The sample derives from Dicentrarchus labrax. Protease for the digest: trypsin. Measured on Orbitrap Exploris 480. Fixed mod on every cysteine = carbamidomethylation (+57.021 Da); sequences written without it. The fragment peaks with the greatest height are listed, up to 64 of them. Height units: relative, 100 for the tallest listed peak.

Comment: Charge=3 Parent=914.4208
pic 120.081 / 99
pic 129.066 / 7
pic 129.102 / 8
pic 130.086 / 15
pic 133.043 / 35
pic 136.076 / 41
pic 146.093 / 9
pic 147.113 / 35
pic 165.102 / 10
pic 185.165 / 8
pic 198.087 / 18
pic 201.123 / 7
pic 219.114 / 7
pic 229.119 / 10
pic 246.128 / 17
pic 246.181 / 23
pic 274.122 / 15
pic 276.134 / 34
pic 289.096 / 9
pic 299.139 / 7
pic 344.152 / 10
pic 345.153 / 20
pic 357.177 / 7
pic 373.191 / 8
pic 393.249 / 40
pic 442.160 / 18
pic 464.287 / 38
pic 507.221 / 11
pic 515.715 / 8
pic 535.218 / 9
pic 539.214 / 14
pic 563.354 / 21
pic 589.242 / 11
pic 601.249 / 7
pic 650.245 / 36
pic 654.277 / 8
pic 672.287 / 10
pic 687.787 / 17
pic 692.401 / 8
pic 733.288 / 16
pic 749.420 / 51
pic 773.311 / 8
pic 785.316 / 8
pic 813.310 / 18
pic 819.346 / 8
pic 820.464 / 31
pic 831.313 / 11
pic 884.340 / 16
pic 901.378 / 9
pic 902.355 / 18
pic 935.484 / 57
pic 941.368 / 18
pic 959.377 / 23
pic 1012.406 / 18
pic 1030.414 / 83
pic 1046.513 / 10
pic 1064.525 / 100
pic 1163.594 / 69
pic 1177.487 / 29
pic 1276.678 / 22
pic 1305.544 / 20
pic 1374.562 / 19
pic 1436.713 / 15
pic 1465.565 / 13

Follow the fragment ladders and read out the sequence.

Precursor m/z 914.4208, charge 3+, neutral mass 2740.241 Da.

The y ions, taken from the C-terminus, build up from water plus a proton (19.018):
y1 147.113: +128.095 = K
y2 246.181: +99.068 = V
y3 393.249: +147.068 = F
y4 464.287: +71.038 = A
y5 563.354: +99.067 = V
y6 692.401: +129.047 = E
y7 749.420: +57.019 = G
y8 820.464: +71.044 = A
y9 935.484: +115.020 = D
y10 1064.525: +129.041 = E
y11 1163.594: +99.069 = V
y12 1276.678: +113.084 = L/I
y13 1436.713: +160.035 = C(+57.02)
Last y -> MH+ (whole peptide): 1304.53 = an open gap

Take a proton (1.007) as the start and read the b series from the N-terminus:
b? 831.313: +830.306 = an open gap
b? 902.355: +71.042 = A
b? 959.377: +57.022 = G
b? 1030.414: +71.037 = A
b? 1177.487: +147.073 = F
b? 1305.544: +128.057 = Q
b? 1465.565: +160.021 = C(+57.02)

The steps fix [830.306 Da]AGAFQCLVEDAGEVAFVK, where a mass stands for residues that they leave open. L stands for leucine or isoleucine, which have the same mass.

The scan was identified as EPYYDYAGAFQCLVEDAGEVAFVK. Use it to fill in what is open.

830.306 = EPYYDY (calculated 830.312)
Whole peptide: calculated 2740.237 Da, measured 2740.241.

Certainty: 99%
Peak identities: 120.081 is immonium F, 129.066 is internal-AG, 129.102 is y1-18, 130.086 is y1-17, 133.043 is immonium C(cam), 136.076 is immonium Y, 147.113 is y1, 201.123 is internal-VE-28, 219.114 is internal-AF, 229.119 is internal-VE, 246.128 is internal-CL-28, 246.181 is y2, 274.122 is internal-CL, 276.134 is internal-FQ, 289.096 is internal-QC, 357.177 is internal-AGEV, 373.191 is internal-CLV, 393.249 is y3, 442.160 is internal-YYD, 464.287 is y4, 535.218 is b4-18, 539.214 is internal-PYYD, 563.354 is y5, 650.245 is b5-18, 692.401 is y6, 749.420 is y7, 773.311 is internal-PYYDYA, 813.310 is b6-18, 820.464 is y8, 831.313 is b6, 884.340 is b7-18, 902.355 is b7, 935.484 is y9, 941.368 is b8-18, 959.377 is b8, 1012.406 is b9-18, 1030.414 is b9, 1046.513 is y10-18, 1064.525 is y10, 1163.594 is y11, 1177.487 is b10, 1276.678 is y12, 1305.544 is b11, 1436.713 is y13, 1465.565 is b12